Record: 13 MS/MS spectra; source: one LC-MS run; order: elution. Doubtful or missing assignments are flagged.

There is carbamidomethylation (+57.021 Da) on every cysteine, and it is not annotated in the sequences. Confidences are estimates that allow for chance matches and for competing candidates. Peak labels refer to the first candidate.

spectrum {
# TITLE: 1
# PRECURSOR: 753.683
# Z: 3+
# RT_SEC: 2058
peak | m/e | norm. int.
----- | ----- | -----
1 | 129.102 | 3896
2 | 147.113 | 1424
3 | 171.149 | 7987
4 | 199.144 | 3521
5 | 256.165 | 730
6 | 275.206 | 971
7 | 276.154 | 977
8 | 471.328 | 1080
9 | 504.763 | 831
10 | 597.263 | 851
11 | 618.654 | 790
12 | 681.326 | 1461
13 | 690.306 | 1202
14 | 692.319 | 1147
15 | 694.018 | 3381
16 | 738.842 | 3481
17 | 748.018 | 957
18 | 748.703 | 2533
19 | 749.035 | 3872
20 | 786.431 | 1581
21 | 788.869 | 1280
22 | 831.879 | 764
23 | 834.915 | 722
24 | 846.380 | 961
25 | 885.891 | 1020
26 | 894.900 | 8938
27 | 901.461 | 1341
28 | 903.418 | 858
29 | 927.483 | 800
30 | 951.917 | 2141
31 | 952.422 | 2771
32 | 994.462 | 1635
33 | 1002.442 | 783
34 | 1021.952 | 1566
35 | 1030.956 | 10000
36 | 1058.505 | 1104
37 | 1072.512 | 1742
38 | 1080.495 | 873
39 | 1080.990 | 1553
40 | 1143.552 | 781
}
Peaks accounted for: -
ID: no peptide assigned

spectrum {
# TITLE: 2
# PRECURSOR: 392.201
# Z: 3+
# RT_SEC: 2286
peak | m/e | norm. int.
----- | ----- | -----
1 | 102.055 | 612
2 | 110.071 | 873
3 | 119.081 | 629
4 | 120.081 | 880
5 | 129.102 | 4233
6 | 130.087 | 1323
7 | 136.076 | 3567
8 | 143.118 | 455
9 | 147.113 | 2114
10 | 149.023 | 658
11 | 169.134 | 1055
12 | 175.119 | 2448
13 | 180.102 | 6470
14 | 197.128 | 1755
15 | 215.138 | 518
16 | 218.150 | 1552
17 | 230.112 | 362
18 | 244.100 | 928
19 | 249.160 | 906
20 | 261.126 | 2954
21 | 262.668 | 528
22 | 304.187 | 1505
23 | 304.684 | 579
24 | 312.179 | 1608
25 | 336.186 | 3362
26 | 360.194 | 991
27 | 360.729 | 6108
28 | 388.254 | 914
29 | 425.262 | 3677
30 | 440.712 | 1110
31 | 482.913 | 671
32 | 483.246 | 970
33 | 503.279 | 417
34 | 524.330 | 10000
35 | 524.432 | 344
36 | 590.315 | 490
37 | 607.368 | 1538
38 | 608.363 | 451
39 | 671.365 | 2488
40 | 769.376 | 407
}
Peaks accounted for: -
ID: not identified

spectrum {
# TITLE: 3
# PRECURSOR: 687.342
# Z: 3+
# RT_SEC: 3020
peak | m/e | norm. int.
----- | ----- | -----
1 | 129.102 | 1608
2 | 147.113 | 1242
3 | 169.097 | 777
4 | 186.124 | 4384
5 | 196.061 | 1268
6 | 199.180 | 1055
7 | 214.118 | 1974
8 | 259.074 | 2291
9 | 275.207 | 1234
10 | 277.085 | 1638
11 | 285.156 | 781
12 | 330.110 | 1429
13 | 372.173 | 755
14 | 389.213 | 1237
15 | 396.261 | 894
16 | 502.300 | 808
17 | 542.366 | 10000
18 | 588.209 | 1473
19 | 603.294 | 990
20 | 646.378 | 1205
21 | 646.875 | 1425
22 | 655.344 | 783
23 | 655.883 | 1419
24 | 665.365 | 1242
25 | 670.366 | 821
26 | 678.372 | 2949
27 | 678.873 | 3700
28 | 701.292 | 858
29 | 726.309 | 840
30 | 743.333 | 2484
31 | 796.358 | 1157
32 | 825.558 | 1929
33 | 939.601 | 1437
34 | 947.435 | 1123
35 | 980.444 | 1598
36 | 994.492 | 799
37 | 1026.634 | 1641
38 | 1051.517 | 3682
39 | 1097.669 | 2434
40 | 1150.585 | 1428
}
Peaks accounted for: -
ID: none found
Some peaks fit a peptide that may have been co-isolated: NVTAENNPAVGGNSAYINQK (3+), giving y1 147.113, b2 214.118, y3 389.213, y4 502.300, y5 665.365, b7 743.333, y9 994.492, y10 1051.517, y11 1150.585

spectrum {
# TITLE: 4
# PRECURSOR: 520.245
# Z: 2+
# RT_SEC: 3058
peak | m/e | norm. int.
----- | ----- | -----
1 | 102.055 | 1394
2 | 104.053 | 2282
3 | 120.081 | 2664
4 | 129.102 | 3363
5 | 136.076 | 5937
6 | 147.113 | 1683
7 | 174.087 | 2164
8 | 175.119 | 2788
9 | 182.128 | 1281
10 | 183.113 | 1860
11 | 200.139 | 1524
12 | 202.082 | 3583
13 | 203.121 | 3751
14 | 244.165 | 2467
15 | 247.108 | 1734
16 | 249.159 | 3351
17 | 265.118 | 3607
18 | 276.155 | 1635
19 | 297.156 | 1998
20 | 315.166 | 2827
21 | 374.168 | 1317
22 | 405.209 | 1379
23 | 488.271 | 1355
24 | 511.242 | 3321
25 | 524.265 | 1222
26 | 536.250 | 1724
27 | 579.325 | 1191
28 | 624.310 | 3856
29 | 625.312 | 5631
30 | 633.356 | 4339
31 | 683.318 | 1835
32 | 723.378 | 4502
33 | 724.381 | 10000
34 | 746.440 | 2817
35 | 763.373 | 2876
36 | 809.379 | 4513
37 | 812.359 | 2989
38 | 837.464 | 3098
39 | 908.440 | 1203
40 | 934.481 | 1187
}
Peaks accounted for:
102.055,E immonium
104.053,M immonium
120.081,F immonium
175.119,y1
200.139,a2
405.209,y3
511.242,precursor-H2O++
536.250,y4
683.318,y5
812.359,y6
ID: QVEFMTER [high]

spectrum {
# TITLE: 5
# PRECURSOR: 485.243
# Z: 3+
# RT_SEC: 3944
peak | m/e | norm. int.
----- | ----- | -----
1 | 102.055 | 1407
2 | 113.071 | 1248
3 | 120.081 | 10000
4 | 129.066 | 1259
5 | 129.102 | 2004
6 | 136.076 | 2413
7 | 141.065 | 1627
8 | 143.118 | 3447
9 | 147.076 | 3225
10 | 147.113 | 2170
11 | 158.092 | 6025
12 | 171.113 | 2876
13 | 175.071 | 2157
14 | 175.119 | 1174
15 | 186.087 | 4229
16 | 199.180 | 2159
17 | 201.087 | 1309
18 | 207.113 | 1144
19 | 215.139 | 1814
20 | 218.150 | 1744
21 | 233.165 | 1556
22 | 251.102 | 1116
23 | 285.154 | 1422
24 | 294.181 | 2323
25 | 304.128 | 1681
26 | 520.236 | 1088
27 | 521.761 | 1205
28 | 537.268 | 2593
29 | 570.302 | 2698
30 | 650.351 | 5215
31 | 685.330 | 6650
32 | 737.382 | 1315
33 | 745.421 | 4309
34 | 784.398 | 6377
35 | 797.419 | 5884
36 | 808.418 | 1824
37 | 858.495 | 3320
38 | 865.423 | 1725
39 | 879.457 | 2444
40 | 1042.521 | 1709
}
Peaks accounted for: -
ID: unassigned

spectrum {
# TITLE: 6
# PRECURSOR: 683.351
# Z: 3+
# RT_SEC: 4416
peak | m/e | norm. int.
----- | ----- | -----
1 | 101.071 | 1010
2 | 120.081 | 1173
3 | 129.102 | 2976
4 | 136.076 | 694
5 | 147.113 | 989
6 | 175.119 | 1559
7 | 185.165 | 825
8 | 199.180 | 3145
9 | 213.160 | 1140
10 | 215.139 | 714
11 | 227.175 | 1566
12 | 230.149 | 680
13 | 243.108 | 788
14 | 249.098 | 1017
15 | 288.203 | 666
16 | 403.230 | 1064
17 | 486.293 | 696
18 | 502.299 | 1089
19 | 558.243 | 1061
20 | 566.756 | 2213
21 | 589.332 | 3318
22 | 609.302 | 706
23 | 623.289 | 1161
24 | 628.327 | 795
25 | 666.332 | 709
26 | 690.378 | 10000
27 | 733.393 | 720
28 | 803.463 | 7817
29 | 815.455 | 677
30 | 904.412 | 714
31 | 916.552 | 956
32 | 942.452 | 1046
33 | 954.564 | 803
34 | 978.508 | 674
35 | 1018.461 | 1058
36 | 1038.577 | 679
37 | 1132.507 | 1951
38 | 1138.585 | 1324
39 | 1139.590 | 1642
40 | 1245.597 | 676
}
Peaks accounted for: -
ID: no reliable match

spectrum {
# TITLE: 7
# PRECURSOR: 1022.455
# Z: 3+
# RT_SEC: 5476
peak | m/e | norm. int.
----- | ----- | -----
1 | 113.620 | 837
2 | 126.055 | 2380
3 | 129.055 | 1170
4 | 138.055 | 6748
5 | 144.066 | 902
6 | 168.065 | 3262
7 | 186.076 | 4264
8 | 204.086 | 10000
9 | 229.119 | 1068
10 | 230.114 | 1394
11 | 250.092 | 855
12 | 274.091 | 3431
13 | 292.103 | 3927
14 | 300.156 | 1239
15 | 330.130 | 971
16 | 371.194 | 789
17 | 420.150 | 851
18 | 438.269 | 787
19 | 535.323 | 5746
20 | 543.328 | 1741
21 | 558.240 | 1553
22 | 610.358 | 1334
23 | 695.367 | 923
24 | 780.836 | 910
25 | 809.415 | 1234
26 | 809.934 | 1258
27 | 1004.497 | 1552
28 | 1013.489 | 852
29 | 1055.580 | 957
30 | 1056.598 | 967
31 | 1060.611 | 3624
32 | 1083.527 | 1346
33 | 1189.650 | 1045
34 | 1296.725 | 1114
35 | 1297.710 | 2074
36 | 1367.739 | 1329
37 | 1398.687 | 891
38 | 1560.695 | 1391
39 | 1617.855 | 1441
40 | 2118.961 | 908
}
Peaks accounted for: -
ID: no confident match

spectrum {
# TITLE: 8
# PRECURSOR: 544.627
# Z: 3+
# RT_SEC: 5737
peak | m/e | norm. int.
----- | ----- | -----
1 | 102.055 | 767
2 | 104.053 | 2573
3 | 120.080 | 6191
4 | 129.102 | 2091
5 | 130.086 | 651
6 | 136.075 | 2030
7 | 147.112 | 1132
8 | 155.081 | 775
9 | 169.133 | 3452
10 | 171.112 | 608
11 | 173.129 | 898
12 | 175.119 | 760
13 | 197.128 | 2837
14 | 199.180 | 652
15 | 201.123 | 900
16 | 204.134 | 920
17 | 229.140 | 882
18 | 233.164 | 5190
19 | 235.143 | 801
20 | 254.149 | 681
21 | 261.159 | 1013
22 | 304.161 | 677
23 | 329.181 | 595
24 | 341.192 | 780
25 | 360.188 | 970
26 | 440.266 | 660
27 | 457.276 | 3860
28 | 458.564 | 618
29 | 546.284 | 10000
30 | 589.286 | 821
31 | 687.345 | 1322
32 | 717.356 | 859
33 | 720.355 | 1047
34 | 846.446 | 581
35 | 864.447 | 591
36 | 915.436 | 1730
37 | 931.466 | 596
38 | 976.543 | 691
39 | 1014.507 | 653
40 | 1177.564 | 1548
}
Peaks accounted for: -
ID: unassigned

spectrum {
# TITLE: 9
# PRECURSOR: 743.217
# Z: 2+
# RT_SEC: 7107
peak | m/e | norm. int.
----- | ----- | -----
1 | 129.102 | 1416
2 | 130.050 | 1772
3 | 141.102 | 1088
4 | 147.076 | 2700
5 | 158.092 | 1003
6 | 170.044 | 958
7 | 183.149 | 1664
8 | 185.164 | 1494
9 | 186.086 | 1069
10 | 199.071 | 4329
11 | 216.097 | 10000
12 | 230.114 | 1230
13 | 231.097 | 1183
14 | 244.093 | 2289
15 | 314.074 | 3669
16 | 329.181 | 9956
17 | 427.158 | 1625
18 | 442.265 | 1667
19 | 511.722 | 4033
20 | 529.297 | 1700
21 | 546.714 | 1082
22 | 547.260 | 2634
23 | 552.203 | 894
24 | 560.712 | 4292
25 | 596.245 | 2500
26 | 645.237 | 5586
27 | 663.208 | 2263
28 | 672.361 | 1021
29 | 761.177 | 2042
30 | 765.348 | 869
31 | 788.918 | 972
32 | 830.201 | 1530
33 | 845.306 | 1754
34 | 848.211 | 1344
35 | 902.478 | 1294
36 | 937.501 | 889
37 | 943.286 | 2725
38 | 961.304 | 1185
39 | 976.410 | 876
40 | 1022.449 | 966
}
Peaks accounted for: -
ID: no confident match

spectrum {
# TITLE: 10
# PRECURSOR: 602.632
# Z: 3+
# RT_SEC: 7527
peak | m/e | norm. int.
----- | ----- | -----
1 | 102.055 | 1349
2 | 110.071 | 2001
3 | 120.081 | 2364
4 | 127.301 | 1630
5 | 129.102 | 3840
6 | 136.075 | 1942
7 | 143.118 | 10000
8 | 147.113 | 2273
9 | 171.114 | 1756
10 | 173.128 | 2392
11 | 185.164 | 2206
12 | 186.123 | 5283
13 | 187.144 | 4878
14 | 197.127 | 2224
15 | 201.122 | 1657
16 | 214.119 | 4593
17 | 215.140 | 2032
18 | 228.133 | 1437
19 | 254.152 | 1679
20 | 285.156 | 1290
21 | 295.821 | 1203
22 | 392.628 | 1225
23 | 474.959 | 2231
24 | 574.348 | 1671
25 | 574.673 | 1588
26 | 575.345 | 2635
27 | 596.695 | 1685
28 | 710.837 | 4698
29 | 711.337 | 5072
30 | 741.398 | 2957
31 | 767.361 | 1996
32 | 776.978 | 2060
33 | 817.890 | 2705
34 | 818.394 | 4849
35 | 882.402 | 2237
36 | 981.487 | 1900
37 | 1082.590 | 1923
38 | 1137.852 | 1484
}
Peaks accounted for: -
ID: not identified

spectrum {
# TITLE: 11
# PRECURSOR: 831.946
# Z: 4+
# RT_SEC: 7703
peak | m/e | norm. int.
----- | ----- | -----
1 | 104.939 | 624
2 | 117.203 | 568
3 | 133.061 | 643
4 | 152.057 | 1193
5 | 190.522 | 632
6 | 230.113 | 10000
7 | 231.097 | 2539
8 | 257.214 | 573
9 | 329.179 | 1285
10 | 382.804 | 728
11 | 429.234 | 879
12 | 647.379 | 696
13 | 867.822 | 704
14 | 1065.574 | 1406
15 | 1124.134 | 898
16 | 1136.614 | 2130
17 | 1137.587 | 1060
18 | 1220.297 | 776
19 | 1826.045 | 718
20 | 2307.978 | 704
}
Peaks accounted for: -
ID: unknown

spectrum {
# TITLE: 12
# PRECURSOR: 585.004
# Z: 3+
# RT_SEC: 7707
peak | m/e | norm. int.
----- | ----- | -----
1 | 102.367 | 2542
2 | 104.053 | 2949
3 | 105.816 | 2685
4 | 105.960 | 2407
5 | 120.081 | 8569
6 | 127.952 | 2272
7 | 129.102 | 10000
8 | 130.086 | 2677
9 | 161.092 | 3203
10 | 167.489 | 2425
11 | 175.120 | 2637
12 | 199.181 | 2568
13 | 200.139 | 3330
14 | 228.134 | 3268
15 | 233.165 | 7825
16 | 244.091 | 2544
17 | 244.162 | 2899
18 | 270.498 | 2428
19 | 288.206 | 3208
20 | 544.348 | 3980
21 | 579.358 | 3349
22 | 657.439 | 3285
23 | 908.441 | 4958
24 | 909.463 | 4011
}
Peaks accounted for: -
ID: no confident match

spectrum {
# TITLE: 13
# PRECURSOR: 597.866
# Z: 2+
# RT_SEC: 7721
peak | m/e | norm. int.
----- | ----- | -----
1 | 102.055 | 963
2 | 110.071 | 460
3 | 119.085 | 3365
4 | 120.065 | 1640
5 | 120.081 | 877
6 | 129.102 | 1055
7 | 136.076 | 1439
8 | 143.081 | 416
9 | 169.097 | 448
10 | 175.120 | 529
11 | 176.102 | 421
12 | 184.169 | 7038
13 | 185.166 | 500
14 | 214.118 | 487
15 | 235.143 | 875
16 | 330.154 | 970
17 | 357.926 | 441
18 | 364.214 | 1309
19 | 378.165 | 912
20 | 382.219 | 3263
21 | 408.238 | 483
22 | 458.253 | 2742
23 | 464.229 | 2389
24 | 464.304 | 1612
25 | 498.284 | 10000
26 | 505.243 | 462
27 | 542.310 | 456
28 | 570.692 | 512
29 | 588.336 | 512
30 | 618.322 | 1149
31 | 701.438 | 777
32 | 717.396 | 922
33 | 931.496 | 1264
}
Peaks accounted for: -
ID: unassigned

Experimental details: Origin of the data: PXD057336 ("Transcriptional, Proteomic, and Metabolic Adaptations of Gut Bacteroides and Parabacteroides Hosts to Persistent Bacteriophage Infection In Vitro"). The protease used was trypsin. Peptides were fragmented with HCD and the spectra were recorded on Orbitrap Exploris 480.